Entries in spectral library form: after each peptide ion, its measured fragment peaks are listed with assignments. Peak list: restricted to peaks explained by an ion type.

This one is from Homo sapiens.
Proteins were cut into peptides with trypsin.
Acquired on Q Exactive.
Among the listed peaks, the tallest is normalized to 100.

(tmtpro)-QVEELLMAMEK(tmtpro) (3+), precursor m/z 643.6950
433.270	10	b1
451.323	63	y1
532.337	7	b2
562.351	7	y2-H2O
580.363	44	y2
661.383	8	b3
711.403	40	y3
782.439	26	y4
790.426	98	b4
903.510	100	b5
1016.597	55	b6
Posterior probability: 0.99